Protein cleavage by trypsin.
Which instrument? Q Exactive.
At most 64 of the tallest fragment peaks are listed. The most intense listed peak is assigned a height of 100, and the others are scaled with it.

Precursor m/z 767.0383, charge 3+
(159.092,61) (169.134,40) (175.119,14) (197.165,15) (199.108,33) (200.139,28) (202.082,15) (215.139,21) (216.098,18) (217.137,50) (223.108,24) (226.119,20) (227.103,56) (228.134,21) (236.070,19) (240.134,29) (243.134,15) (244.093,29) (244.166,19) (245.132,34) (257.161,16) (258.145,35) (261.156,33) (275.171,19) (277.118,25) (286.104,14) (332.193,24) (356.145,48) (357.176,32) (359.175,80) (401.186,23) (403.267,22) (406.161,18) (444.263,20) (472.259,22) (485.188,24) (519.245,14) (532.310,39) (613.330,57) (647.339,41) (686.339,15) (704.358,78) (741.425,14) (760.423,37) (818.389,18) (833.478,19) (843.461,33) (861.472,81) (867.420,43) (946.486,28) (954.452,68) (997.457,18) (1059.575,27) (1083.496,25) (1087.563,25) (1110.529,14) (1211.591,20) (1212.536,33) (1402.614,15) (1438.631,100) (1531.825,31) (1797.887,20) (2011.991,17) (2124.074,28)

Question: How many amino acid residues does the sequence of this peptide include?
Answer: 19 amino acid residues.

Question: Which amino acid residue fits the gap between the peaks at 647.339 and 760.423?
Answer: Observed 113.084, residue mass 113.084, matched to leucine or isoleucine (L/I).

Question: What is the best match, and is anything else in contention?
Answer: KIEFELTPEEESYGDEKQK, probability 0.99

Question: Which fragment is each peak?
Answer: 275.171 -> y_2 | 403.267 -> y_3 | 532.310 -> y_4 | 704.358 -> y_6 | 867.420 -> y_7 | 954.452 -> y_8 | 1083.496 -> y_9 | 1212.536 -> y_10 | 1438.631 -> y_12 | 647.339 -> b_5 | 760.423 -> b_6 | 861.472 -> b_7 | 1087.563 -> b_9 | 257.161 -> y_2-H2O | 258.145 -> y_2-NH3 | 843.461 -> b_7-H2O | 833.478 -> a_7 | 1059.575 -> a_9 | 356.145 -> int. PEE | 406.161 -> int. EFE | 485.188 -> int. PEEE | 519.245 -> int. IEFE

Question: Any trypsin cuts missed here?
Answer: missed=2; after K1 and K17.

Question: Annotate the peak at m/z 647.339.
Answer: m/z 647.339 is due to b_5, that is, the first 5 residues (KIEFE), charge 1+.